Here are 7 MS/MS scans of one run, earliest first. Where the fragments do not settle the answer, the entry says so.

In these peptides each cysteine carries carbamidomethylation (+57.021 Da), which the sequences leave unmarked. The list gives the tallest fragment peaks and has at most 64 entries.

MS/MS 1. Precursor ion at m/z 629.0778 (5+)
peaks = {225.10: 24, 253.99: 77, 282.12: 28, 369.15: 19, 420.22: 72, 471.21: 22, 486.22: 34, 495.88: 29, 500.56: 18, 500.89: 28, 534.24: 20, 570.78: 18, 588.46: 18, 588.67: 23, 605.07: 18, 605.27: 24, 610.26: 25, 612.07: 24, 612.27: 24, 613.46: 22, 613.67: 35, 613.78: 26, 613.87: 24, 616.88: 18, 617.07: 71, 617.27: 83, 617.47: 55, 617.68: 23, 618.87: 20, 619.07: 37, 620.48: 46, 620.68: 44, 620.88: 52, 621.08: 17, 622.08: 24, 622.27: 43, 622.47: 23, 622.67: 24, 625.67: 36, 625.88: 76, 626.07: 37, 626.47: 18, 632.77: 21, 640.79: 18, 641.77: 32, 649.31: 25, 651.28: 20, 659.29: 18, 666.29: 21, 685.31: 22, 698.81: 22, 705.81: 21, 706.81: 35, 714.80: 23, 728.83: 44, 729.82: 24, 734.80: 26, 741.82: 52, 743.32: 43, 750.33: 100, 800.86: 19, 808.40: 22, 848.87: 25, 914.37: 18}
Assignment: SGHSGSHHSHTTSQGRSDASHGHSGSRSASR at M+2, very weak, 35% or SGHSGSHHSHTTSQ(deam)GRSDASHGHSGSRSASR at M+1, very weak, 25%
A deamidated peptide is hard to tell from a heavier isotope of the unmodified one.
Peak annotations (first sequence):
y4: 420.22
b15^2: 743.32
b13-H2O^2: 641.77
b15^3: 495.88
b3: 282.12
b15-NH3^2: 734.80
b14^2: 714.80
b14-H2O^2: 705.81
b4: 369.15

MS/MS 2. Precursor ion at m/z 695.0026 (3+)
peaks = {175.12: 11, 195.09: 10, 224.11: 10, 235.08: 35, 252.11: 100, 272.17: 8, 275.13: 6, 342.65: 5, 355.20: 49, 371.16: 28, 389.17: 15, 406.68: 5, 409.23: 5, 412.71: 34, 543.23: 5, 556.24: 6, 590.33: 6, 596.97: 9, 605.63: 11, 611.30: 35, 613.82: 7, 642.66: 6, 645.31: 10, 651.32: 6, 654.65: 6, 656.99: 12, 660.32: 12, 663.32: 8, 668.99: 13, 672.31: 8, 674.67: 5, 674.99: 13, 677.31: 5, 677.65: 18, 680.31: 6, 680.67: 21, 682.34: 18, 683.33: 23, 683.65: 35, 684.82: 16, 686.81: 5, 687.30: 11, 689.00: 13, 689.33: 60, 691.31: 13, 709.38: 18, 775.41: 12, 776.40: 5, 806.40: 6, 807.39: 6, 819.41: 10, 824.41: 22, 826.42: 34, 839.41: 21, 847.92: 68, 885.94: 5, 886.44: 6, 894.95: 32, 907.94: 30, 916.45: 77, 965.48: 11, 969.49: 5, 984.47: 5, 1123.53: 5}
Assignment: NHHGSAQEQLR(cit)DGSRHPR, very weak, 30%
Peak annotations:
b2: 252.11
y16^2: 916.45
y15^2: 847.92
p-NH3^3: 689.33
y6^2: 355.20
b2-NH3: 235.08
y16^3: 611.30
y7^2: 412.71
y16-NH3^2: 907.94
b3-H2O: 371.16
y7: 824.41
y15-NH3^2: 839.41
y6: 709.38
b3: 389.17
p-H2O^3: 689.00
y17^3: 656.99
y1: 175.12
a2: 224.11
b3^2: 195.09
y14^2: 819.41
y2: 272.17
HH internal: 275.13
y7-H2O: 806.40
y3: 409.23

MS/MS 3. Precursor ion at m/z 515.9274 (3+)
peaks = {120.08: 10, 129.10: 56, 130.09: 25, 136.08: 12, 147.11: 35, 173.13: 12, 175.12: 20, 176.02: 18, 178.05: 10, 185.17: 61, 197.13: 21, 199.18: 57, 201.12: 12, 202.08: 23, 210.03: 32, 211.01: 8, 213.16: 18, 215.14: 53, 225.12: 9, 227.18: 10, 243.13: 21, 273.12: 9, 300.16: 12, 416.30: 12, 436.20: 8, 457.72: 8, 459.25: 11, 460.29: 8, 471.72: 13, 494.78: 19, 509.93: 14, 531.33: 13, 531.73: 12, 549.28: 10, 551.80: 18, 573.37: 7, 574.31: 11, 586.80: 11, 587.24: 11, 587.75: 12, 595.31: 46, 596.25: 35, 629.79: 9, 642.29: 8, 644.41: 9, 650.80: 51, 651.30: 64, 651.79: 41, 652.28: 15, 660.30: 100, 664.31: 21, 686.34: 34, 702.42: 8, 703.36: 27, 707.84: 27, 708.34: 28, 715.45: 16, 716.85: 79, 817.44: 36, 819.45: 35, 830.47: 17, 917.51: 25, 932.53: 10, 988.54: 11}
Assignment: LLKEYQELMNVK with a calcium ion in place of two protons (+37.947 Da) (unlocalised), strong, 90%
Peak annotations:
y10^2: 660.30
y11^2: 716.85
y10-H2O^2: 651.30
a2: 199.18
y1-H2O: 129.10
b10^2: 650.80
y10-NH3^2: 651.79
y1: 147.11
y11-NH3^2: 708.34
y11-H2O^2: 707.84
y1-NH3: 130.09
p-H2O^3: 509.93
b7^2: 471.72
y9-NH3^2: 587.75
y8^2: 531.73
imm. Y: 136.08
b2: 227.18
b10-NH3^2: 642.29

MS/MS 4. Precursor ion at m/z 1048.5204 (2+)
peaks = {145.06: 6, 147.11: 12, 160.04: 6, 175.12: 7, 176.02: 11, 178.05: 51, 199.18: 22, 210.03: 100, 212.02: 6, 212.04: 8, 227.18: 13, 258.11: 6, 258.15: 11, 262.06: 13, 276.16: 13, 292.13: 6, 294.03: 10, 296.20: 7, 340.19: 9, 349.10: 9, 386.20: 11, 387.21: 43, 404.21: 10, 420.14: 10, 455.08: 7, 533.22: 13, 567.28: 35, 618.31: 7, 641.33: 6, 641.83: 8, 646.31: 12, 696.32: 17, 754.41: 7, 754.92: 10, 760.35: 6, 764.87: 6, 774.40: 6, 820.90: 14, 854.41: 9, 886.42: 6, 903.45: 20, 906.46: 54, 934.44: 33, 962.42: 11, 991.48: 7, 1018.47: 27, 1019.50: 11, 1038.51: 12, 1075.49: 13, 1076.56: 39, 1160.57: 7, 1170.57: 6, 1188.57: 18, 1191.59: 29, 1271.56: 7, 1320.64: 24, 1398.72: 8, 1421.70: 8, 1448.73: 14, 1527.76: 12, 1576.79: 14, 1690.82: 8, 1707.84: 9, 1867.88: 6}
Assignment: IICMGAKEN(deam)GLPLEYQEK at M+2, strong, 90%
Elemental formula: C91H148N22O30S2; Share of listed intensity explained: 63%; Bonds covered: 14 of 17; Protein match: Gamma-glutamylcyclotransferase (GGCT, O75223)
Peak annotations:
y7: 906.46
b3: 387.21
y9: 1076.56
y4: 567.28
y16^2: 934.44
y10: 1191.59
b9: 1018.47
y11: 1320.64
a2: 199.18
b8: 903.45
b11: 1188.57
y5: 696.32
y12: 1448.73
y14: 1576.79
y2: 276.16
b10: 1075.49
b2: 227.18
b14: 1527.76
p-H2O^2: 1038.51
y1: 147.11
b6: 646.31
y3-H2O: 386.20
y2-H2O: 258.15
CMGA internal: 420.14
y3: 404.21
CMG internal: 349.10
y15^2: 854.41
y15: 1707.84
PLE internal: 340.19
b15: 1690.82
b13: 1398.72
a6: 618.31
b7: 774.40
b11-H2O: 1170.57
YQ internal: 292.13
y16: 1867.88
QE internal: 258.11
b8-NH3: 886.42

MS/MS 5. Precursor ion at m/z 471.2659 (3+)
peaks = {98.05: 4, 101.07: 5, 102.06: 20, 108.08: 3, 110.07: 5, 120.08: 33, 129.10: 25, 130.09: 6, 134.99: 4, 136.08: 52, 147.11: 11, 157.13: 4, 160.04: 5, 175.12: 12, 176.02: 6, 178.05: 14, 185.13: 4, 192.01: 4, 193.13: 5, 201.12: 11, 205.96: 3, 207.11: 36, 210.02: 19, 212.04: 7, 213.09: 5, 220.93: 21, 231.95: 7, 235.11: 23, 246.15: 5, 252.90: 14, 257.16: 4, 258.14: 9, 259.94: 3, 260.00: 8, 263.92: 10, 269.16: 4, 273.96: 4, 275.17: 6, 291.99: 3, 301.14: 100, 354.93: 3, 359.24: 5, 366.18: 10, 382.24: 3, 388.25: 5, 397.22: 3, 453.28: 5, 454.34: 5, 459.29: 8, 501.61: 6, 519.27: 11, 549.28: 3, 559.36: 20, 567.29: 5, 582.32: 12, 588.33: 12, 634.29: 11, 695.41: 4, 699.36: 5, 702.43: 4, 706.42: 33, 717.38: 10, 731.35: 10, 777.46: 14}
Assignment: (+26)-NKLAELEEALQK, weak, 40%
Peak annotations:
y1-H2O: 129.10
imm. E: 102.06
y5: 588.33
b5: 582.32
y1: 147.11
y6: 717.38
y2-NH3: 258.14
y4: 459.29
y2: 275.17
y1-NH3: 130.09
b4: 453.28
y6-H2O: 699.36
y3: 388.25
imm. Q: 101.07
b6: 695.41
b2: 269.16
y2-H2O: 257.16
b3: 382.24

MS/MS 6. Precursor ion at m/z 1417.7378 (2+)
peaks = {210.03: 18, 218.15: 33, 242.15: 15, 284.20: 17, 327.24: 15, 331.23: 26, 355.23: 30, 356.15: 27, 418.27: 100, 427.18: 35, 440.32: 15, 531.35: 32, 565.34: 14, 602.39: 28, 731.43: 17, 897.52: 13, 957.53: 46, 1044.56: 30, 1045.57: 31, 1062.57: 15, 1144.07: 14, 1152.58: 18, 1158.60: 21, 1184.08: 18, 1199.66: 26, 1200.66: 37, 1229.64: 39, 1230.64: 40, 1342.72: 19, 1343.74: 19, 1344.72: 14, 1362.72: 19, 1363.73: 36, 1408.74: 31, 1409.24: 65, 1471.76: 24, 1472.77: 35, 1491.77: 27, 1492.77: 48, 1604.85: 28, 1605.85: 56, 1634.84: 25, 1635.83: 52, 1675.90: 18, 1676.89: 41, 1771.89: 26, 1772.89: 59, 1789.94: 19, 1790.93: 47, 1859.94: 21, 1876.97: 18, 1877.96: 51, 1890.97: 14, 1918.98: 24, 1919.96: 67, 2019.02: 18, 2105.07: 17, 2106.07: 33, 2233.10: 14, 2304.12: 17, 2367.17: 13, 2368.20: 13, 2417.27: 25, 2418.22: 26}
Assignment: LGLALNFSVFHYEIANSPEEAISLAK at M+1, weak, 50% or LGLALNFSVFHYEIAN(deam)SPEEAISLAK, very weak, 5%
A deamidated peptide is hard to tell from a heavier isotope of the unmodified one.
Peak annotations (first sequence):
y4: 418.27
p-NH3^2 13C: 1409.24
b16-NH3: 1772.89
b14 13C: 1605.85
y15 13C: 1635.83
b17 13C: 1877.96
b13 13C: 1492.77
b16 13C: 1790.93
y9: 957.53
b15 13C: 1676.89
y12 13C: 1230.64
y12: 1229.64
b11 13C: 1200.66
b12 13C: 1363.73
y14 13C: 1472.77
PEEA internal: 427.18
y19 13C: 2106.07
y2: 218.15
y5: 531.35
b10-NH3: 1045.57
p-NH3^2: 1408.74
y10: 1044.56
b4: 355.23
y6: 602.39
b14: 1604.85
PEE internal: 356.15
b13: 1491.77
b11: 1199.66
y16: 1771.89
y3: 331.23
y15: 1634.84
y17: 1918.98
y14: 1471.76
b17-NH3: 1859.94
y11: 1158.60
y13 13C: 1343.74
b16: 1789.94
y13: 1342.72
b12: 1362.72
b15: 1675.90
b17: 1876.97
b3: 284.20
y19: 2105.07
y7: 731.43
GLA internal: 242.15
a4: 327.24
b12-H2O: 1344.72
b6-NH3: 565.34
b9-H2O: 897.52

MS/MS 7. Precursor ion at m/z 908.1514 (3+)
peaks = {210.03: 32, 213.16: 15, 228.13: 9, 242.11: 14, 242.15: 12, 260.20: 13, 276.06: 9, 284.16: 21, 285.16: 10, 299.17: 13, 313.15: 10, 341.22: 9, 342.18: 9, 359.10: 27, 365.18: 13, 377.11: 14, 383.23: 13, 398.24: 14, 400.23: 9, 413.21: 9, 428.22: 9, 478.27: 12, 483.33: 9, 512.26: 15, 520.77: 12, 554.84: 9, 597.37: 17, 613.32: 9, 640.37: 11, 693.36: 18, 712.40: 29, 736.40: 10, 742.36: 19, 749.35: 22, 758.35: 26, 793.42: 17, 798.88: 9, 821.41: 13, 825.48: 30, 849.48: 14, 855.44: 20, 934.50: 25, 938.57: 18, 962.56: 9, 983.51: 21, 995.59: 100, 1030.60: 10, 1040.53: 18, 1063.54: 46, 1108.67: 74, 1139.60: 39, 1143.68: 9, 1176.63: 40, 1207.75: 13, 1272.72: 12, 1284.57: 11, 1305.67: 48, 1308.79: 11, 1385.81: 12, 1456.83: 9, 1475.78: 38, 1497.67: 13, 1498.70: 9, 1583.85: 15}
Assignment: (+26)-EKVETELQGVCDTVLGLLDSHLIK, strong, 90%
Share of listed intensity explained: 62%; Bonds covered: 17 of 23; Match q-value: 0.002; Protein match: 14-3-3 protein sigma (SFN, P31947)
Peak annotations:
y9: 995.59
y10: 1108.67
b19^2: 1063.54
b10: 1139.60
y7: 825.48
y6: 712.40
CDT-H2O internal: 359.10
b13^2: 758.35
y17^2: 934.50
b13-H2O^2: 749.35
b8: 983.51
b2: 284.16
b7: 855.44
b6: 742.36
y8: 938.57
b9: 1040.53
y5: 597.37
y14: 1583.85
VL internal: 213.16
CDT internal: 377.11
LQGV internal: 398.24
b3: 383.23
y11: 1207.75
y2: 260.20
LQG internal: 299.17
b9^2: 520.77
LQ internal: 242.15
y12: 1308.79
QGV internal: 285.16
CD internal: 276.06
y10^2: 554.84
b5: 613.32
ELQG internal: 428.22
b14-H2O^2: 798.88

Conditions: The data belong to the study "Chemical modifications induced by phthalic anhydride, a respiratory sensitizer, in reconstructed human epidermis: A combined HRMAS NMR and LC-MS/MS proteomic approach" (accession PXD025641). In terms of species, the sample is from Homo sapiens. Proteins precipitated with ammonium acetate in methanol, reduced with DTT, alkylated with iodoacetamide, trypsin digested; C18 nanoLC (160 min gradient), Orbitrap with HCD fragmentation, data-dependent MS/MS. Sample conditions: material: reconstructed human epidermis. Cleavage enzyme: trypsin. Spectrometer: Q Exactive HF.